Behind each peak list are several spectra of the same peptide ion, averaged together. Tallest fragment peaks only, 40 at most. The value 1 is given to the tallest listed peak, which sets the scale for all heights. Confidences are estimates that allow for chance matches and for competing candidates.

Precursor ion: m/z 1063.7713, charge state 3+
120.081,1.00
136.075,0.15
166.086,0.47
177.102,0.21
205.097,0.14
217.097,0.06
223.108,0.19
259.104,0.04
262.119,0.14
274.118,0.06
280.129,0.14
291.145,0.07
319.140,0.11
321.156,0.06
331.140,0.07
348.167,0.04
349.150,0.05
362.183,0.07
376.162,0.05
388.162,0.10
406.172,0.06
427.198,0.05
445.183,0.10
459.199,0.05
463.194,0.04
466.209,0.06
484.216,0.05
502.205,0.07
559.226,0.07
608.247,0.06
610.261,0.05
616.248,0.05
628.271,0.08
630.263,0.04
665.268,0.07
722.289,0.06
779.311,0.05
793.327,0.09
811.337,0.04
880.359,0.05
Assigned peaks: 166.086 is y1 +F | 223.108 is y2 +G | 280.129 is y3 +G | 427.198 is y4 +F | 484.216 is y5 +G | 628.271 is y7 +GS | 205.097 is b2 +GF | 262.119 is b3 +G | 319.140 is b4 +G | 811.337 is b10 | 610.261 is y7-H2O | 459.199 is b6-H2O | 630.263 is b9-H2O | 793.327 is b10-H2O | 880.359 is b11-H2O | 177.102 is a2 | 291.145 is a4 | 259.104 is SGGG internal | 349.150 is SGGF internal | 120.081 is immonium F | 136.075 is immonium Y
Peptide: GFGGASGGGYSSSGGFGGGFGGGSGGGFGGGYGSGFGGF
Est. probability: 90%
Alternative assignments: n/a
Modifications: none | Intensity explained: 73% | Organism: Homo sapiens | Order not fixed by the main ion series: G1-F2, A5-Y10, S11-Y32, G33-S34

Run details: Organism of origin: Homo sapiens. Fragmentation type: HCD.